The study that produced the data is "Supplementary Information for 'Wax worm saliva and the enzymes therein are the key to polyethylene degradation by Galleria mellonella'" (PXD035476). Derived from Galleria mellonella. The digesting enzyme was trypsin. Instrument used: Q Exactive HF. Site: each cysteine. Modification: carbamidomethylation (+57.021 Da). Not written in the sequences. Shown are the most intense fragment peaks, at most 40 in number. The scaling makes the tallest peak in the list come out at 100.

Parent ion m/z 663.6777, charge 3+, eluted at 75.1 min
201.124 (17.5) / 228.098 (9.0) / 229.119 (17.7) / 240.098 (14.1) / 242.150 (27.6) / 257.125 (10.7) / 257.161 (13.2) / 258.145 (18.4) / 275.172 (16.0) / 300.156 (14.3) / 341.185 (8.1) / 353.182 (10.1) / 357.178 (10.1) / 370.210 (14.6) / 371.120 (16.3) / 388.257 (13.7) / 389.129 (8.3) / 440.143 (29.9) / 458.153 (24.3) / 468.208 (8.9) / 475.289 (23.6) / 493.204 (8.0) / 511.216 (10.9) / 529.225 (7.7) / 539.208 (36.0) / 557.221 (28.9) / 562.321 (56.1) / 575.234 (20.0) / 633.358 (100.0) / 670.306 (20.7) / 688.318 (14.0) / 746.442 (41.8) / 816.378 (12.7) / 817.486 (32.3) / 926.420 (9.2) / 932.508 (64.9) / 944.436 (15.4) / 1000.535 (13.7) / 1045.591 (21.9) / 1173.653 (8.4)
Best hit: EGSDSVLQQLN[Deamidated]ALASSLQK, 99%
PTMs: deamidation on N11 | Chemical formula: C83H141N23O33 | Calculated monoisotopic mass: 1988.0062 Da | Explained intensity: 82% | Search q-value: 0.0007 | Precursor neutral mass: 1988.011 Da | Order taken from the database: E1-D4, S5-V6, Q18-K19
Fragment annotation:
201.124  int SL
229.119  int LN[Deamidated]
242.150  int LQ
257.125  int QQ
257.161  y2-H2O
258.145  y2-NH3
275.172  y2
300.156  int LN[Deamidated]A
357.178  int QLN[Deamidated]
370.210  int LQQ
371.120  b4-H2O
388.257  y3
389.129  b4
458.153  b5-H2O
475.289  y4
557.221  b6-H2O
562.321  y5
575.234  b6
633.358  y6
670.306  b7-H2O
688.318  b7
746.442  y7
816.378  b8
817.486  y8
926.420  b9-H2O
932.508  y9
944.436  b9
1045.591  y10
1173.653  y11